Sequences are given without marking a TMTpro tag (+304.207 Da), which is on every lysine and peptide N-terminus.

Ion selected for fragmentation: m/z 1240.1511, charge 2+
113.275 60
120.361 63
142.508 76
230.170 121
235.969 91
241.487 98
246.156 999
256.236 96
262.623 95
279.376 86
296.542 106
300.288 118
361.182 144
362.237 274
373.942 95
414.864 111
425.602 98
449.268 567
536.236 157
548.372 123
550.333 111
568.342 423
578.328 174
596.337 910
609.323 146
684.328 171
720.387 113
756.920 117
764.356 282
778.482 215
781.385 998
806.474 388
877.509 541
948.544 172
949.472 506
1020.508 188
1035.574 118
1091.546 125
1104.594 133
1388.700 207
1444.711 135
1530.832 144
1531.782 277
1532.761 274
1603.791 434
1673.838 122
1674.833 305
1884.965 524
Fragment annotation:
y2: 246.16
y3: 361.18
y6: 684.33
y7: 781.39
y9: 949.47
y10: 1020.51
y11: 1091.55
y15: 1444.71
y18: 1673.84
b1: 362.24
b2: 449.27
b3: 596.34
b5: 806.47
b6: 877.51
b7: 948.54
b8: 1035.57
b14: 1530.83
y7-NH3: 764.36
b3-H2O: 578.33
a3: 568.34
a5: 778.48
int. PPPED: 536.24
Candidates:
* GSFPLAASGPAQAAPAPPPEDAR [99%]
PTMs: only the fixed ones
Chemical formula: C104[13C]7H172N28[15N]2O34
Theoretical neutral mass: 2478.2828 Da
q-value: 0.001
Protein: Polyisoprenoid diphosphate/phosphate phosphohydrolase PLPP6 (Plpp6, Q9D4F2)
Protein positions: 66-88
Taxon: Mus musculus
Neutral mass: 2478.288 Da
Order not shown by the fragments: P4-L5, G9-Q12, P15-A16, P18-E20, A22-R23

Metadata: Origin (species): Mus musculus. Recorded for this sample: strain: C57BL/6J; genotype: wild type; mixed in run: ages 6, 15, 24 and 30 months. For digestion, trypsin was used. Acquired on Orbitrap Fusion Lumos.